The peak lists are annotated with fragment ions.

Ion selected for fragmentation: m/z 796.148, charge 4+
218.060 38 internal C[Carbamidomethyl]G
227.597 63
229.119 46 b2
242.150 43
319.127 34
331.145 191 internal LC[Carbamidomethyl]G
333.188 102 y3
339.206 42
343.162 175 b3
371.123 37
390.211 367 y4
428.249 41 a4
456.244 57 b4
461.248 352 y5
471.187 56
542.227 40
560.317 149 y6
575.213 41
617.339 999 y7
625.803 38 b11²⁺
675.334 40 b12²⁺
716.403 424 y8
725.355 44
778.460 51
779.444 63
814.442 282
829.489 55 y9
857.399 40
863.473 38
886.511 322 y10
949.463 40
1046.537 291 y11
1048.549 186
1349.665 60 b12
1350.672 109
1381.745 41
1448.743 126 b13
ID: IDNLVQVGHNC[Carbamidomethyl]VVGEDC[Carbamidomethyl]LLC[Carbamidomethyl]GLVGVAGSAR
Conf.: almost certain, 99%
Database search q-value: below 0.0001 | Observed mass: 3180.563 Da

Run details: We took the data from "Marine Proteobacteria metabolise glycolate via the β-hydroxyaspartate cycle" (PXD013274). Sample organism: Paracoccus denitrificans PD1222. The study asks how marine Proteobacteria assimilate glyoxylate derived from glycolate, and proposes the β-hydroxyaspartate cycle. The proteome of Paracoccus denitrificans grown on glycolate was compared with growth on succinate, with four replicate cultures per carbon source. Sample details: strain: PD1222; material: cells; time: mid-exponential phase; extract: SDS lysate, tryptic peptides (SP3). Protease for the digest: trypsin. Spectra from Q Exactive.